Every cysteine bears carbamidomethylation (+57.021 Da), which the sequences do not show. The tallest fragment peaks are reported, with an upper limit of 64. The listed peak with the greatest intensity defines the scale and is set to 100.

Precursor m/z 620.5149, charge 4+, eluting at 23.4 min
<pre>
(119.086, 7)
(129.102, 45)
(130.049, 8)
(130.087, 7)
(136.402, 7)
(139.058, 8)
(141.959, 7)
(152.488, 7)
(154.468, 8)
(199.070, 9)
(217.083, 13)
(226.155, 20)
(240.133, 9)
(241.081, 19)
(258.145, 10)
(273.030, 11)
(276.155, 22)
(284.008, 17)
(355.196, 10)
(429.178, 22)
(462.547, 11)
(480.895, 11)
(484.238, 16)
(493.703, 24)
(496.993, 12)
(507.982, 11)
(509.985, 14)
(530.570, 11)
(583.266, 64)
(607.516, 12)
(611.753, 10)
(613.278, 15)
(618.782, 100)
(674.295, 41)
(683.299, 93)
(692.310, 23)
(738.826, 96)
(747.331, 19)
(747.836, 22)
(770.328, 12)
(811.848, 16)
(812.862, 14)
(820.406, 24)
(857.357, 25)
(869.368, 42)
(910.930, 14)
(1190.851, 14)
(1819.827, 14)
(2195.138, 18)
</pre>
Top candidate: PKEEEEDEQEASEEKASEEEK, 99%
Mods: none
Theoretical neutral mass: 2478.0405 Da
Precursor mass error: -4.0 ppm
Bonds covered: 13 of 20
Taxon: Homo sapiens
Measured neutral mass: 2478.030 Da
Order not fixed by the main ion series: P1-K2, S12-E14, A16-E19, E20-K21
Peak annotations: 276.155 y2, 692.310 y6, 820.406 y7, 583.266 y10^2, 618.782 y11^2, 683.299 y12^2, 747.331 y13^2, 811.848 y14^2, 869.368 y15^2, 226.155 b2, 355.196 b3, 484.238 b4, 613.278 b5, 857.357 b7, 429.178 b7^2, 493.703 b8^2, 129.102 y1-H2O, 130.087 y1-NH3, 258.145 y2-H2O, 674.295 y6-H2O, 738.826 y13-NH3^2, 199.070 internal-SE-H2O, 217.083 internal-SE, 747.836 y13^2 iso1

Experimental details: Sample source (organism): Homo sapiens. The fragments were produced by HCD.